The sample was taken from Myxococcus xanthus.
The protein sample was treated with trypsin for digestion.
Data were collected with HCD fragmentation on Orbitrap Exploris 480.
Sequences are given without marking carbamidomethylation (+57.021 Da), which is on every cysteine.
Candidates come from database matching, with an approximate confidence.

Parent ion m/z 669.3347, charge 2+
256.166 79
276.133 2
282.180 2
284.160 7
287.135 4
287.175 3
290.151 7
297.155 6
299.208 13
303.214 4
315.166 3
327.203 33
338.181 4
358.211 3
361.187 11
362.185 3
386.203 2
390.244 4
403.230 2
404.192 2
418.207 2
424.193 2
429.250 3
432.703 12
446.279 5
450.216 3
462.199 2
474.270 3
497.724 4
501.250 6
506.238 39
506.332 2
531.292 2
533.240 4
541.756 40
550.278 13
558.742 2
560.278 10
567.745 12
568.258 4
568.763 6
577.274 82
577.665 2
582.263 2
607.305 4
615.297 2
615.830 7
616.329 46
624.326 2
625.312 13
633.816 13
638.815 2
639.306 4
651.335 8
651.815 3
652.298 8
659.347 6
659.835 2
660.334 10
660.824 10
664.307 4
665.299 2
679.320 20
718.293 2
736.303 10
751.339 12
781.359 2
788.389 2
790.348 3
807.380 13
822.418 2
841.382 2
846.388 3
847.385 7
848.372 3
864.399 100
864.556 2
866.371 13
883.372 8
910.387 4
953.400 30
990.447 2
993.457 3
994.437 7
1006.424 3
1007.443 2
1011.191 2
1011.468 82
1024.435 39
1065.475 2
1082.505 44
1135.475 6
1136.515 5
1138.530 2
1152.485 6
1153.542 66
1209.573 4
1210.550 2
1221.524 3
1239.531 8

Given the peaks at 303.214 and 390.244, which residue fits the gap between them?
Measured gap 87.030 versus residue mass 87.032: a match to serine (S).

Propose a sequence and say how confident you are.
AIAAFGQECSRK
Assignment confidence: 99%
Other possibilities: none in contention

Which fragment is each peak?
256.166: b3, 276.133: int AFG, 290.151: int AAF, 299.208: a4, 303.214: y2, 327.203: b4, 390.244: y3, 404.192: y6++, 424.193: y7-NH3++, 432.703: y7++, 446.279: a5, 462.199: int FGQE, 474.270: b5, 497.724: y8-NH3++, 506.238: y8++, 531.292: b6, 541.756: y9++, 550.278: y4, 568.763: y10-NH3++, 577.274: y10++, 633.816: y11++, 659.347: b7, 660.334: precursor-H2O++, 660.824: precursor-NH3++, 679.320: y5, 788.389: b8, 790.348: y6-NH3, 807.380: y6, 846.388: y7-H2O, 864.399: y7, 993.457: y8-H2O, 994.437: y8-NH3, 1011.468: y8, 1065.475: y9-NH3, 1082.505: y9, 1136.515: y10-NH3, 1153.542: y10